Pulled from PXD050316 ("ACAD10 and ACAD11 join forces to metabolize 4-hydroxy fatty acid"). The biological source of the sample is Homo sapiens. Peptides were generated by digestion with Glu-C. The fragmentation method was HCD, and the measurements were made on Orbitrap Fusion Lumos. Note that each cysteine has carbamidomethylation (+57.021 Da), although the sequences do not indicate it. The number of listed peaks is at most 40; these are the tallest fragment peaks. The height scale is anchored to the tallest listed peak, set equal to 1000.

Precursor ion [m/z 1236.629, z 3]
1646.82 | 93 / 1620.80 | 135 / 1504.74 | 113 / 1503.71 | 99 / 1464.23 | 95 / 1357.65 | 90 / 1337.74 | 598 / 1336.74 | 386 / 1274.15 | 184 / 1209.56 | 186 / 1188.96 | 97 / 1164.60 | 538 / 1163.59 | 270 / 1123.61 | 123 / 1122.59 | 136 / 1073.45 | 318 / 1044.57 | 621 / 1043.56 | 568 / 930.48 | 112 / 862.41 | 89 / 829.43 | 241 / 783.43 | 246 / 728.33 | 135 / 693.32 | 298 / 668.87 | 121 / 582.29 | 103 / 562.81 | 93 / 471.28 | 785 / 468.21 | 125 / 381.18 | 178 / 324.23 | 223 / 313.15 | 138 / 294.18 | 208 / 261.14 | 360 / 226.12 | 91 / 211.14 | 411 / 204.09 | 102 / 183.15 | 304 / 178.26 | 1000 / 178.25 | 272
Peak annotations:
| m/z | ion |
|---|---|
| 261.14 | y2 |
| 471.28 | y4 |
| 783.43 | y7 |
| 1163.59 | y11 |
| 930.48 | b9 |
| 1043.56 | b10 |
| 1336.74 | b13 |
| 668.87 | b13++ |
| 294.18 | b3-H2O |
| 829.43 | b17-NH3++ |
| 1164.60 | b23-H2O++ |
| 226.12 | int(PGA) |
| 313.15 | int(PSQ) |
| 324.23 | int(PLL) |
| 381.18 | int(PGPE) |
| 468.21 | int(PGSPE) |
| 1044.57 | b10 iso1 |
| 1337.74 | b13 iso1 |
Putative IDs:
1) LTPGAPQHQLPPVPGSPEPYPGQQAPGPEPSQPLLE - 0.60
Neutral mass: 3706.865 Da